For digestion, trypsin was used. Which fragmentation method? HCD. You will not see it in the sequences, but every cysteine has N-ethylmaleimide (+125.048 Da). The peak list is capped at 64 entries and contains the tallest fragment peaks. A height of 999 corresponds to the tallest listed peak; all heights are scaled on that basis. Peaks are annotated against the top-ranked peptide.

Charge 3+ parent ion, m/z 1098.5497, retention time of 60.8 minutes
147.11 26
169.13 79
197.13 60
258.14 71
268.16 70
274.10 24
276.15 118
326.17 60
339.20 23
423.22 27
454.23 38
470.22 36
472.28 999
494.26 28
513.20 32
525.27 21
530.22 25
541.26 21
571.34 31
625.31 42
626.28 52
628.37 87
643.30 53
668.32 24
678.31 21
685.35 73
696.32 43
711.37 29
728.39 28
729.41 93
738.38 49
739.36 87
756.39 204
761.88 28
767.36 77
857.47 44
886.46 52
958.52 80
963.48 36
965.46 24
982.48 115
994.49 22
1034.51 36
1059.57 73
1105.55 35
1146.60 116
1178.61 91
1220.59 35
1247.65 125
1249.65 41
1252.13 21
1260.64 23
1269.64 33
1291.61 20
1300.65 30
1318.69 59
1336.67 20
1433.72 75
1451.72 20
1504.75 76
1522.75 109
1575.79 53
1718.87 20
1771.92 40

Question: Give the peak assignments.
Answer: {"y1": 147.11, "y2": 276.15, "y4": 472.28, "y5": 571.34, "y6": 628.37, "y7": 729.41, "y8": 857.47, "y9": 958.52, "y10": 1059.57, "y11": 1146.60, "y12": 1247.65, "y13": 1318.69, "y14": 1433.72, "y15": 1504.75, "y16": 1575.79, "y18": 1771.92, "y18^2": 886.46, "y26^2": 1269.64, "b7": 685.35, "b8": 756.39, "b10": 982.48, "b12": 1178.61, "b13": 1249.65, "b14": 1336.67, "b15": 1451.72, "b16": 1522.75, "b18": 1718.87, "y2-18": 258.14, "y26-18^2": 1260.64, "b7-17": 668.32, "b8-18": 738.38, "b8-17": 739.36, "b10-17": 965.46, "a8": 728.39, "int PV-28": 169.13, "int PV": 197.13, "int PVA": 268.16, "int SGE": 274.10, "int EPV": 326.17, "int APVA": 339.20, "int PEPV": 423.22, "int PVAAD": 454.23, "int PVASD": 470.22, "int PEPVA": 494.26, "int PVAADA": 525.27}

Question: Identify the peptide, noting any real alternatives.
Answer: LLSGENAAPEPVASDAPVAADATSTTQTGVPVEK
Assignment confidence: very high, 99%